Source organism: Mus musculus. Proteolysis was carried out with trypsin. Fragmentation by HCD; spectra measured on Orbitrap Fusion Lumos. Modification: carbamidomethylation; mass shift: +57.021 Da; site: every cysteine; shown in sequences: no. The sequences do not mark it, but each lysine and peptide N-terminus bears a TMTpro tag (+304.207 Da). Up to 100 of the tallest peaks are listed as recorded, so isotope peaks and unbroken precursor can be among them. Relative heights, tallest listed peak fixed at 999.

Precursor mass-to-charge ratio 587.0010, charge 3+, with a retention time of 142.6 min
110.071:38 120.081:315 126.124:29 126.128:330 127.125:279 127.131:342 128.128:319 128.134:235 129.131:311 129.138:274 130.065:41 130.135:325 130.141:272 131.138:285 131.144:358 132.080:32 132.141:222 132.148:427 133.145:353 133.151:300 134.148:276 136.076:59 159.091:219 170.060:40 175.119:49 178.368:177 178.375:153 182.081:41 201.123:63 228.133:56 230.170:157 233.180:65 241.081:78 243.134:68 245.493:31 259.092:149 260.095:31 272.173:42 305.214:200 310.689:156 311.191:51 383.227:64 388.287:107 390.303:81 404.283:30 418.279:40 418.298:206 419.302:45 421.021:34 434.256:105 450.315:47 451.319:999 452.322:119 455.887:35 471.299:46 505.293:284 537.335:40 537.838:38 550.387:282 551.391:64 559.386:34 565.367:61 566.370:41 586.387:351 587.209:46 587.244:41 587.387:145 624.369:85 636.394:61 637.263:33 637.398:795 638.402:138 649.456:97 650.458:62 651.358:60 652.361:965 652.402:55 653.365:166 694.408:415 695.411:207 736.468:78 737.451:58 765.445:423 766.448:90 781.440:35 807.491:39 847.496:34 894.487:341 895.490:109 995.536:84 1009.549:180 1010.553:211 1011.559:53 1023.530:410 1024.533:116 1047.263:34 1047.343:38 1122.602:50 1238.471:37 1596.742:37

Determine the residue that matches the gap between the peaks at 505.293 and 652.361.
The distance between the peaks is 147.068, which fits the residue mass of phenylalanine (F), 147.068.

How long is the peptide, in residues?
9 residues in total.

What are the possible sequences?
EAFLEEVWK, 99%

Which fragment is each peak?
* 120.081 = immonium F
* 126.124 = reporter ion
* 126.128 = reporter ion
* 127.125 = reporter ion
* 127.131 = reporter ion
* 128.128 = reporter ion
* 128.134 = reporter ion
* 129.131 = reporter ion
* 129.138 = reporter ion
* 130.135 = reporter ion
* 130.141 = reporter ion
* 131.138 = reporter ion
* 131.144 = reporter ion
* 132.141 = reporter ion
* 132.148 = reporter ion
* 133.145 = reporter ion
* 133.151 = reporter ion
* 134.148 = reporter ion
* 159.091 = immonium W
* 241.081 = internal EE-H2O
* 243.134 = internal LE
* 259.092 = internal EE
* 260.095 = internal EE isotope
* 305.214 = cleaved tag
* 310.689 = y2-NH3²⁺
* 311.191 = y2-NH3²⁺ isotope
* 434.256 = b1
* 451.319 = y1
* 452.322 = y1 isotope
* 505.293 = b2
* 624.369 = a3
* 637.398 = y2
* 638.402 = y2 isotope
* 652.361 = b3
* 653.365 = b3 isotope
* 736.468 = y3
* 737.451 = a4
* 765.445 = b4
* 766.448 = b4 isotope
* 847.496 = y4-H2O
* 894.487 = b5
* 895.490 = b5 isotope
* 995.536 = a6
* 1023.530 = b6
* 1024.533 = b6 isotope
* 1122.602 = b7

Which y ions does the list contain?
y1, y2 and y3.

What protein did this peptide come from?
Valine--tRNA ligase (Vars1, Q9Z1Q9), residues 409 to 417.